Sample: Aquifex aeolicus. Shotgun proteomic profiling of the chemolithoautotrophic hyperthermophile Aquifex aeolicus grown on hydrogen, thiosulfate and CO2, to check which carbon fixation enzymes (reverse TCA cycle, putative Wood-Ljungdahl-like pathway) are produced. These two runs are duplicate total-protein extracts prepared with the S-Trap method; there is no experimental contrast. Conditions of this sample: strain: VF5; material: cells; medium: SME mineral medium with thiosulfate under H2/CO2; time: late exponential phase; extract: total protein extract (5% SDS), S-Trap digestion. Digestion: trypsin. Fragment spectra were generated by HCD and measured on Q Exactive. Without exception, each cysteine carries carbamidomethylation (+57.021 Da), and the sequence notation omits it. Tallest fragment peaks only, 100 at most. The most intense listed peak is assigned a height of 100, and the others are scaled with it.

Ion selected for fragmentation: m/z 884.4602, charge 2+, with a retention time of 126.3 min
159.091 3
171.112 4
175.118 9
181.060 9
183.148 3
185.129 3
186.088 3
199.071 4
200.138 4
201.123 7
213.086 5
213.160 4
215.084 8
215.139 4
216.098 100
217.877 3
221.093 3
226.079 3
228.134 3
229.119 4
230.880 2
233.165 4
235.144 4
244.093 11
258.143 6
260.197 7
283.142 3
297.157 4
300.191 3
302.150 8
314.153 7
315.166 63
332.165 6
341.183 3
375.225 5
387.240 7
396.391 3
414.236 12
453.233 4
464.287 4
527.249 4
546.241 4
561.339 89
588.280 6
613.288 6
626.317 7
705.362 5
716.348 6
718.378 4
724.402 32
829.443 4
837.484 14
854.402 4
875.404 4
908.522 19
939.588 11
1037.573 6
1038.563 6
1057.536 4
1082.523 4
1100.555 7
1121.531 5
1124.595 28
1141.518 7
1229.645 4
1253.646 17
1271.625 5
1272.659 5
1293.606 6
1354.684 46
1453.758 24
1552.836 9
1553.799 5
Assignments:
| m/z | ion |
|---|---|
| 260.197 | y2 |
| 464.287 | y4 |
| 561.339 | y5 |
| 724.402 | y6 |
| 837.484 | y7 |
| 908.522 | y8 |
| 1037.573 | y9 |
| 1124.595 | y10 |
| 1253.646 | y11 |
| 1354.684 | y12 |
| 1453.758 | y13 |
| 1552.836 | y14 |
| 216.098 | b2 |
| 315.166 | b3 |
| 414.236 | b4 |
| 718.378 | y13-H2O(2+) |
| 199.071 | b2-NH3 |
| 297.157 | b3-H2O |
| 626.317 | b6-H2O |
| 185.129 | internal AL |
| 200.138 | internal QV-CO |
| 201.123 | internal VT |
| 228.134 | internal QV |
| 300.191 | internal VVT |
| 302.150 | internal PGF |
Leading candidate: SQVVTESEALYPGFIK (confidence 0.99)
Modified residues: none; Elemental formula: C81H126N18O26; Calculated mass: 1766.9091 Da; Precursor mass error: -1.8 ppm; Intensity explained: 68%; Cleavages seen: 12 of 15; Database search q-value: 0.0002; Protein: Succinyl-CoA ligase alpha subunit (sucD1, O67729); Protein's organism: Aquifex aeolicus; Order taken from the database: S1-Q2, G13-F14, I15-K16